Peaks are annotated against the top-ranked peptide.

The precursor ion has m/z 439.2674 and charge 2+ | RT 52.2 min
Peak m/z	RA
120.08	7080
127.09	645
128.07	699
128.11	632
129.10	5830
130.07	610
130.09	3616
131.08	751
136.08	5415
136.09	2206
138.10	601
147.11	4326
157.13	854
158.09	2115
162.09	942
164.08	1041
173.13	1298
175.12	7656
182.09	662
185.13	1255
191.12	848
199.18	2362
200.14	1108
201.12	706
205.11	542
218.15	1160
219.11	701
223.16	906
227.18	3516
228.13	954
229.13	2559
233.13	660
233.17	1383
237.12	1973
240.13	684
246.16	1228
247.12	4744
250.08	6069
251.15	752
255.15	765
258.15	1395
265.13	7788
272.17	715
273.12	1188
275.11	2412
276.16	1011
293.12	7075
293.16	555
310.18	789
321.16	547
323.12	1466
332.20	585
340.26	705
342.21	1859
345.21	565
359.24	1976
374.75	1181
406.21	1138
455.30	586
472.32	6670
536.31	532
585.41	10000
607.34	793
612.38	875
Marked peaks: y1 +R at 175.12 | y2 +A at 246.16 | y3 +L at 359.24 | y4 +L at 472.32 | y5 +L at 585.41 | b2 +(+26.02)-EH at 293.12 | b3 +L at 406.21 | y1-17 at 158.09 | y2-17 at 229.13 | y3-17 at 342.21 | y4-17 at 455.30 | b2-18 at 275.11 | a1 at 128.07 | a2 at 265.13 | LA-28 internal at 157.13 | LA internal at 185.13 | LL-28 internal at 199.18 | HL-28 internal at 223.16 | LL internal at 227.18 | HL internal at 251.15 | LLL internal at 340.26
Candidate: (+26.02)-EHLLLAR
P(correct): 55%
Precursor neutral mass: 876.520 Da

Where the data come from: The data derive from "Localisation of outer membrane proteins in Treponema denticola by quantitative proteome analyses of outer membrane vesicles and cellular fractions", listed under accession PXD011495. Sample: Treponema denticola ATCC 35405. Sample conditions: strain: ATCC 35405. Peptides were generated by digestion with trypsin. Mass spectrometer Q Exactive, fragmentation HCD.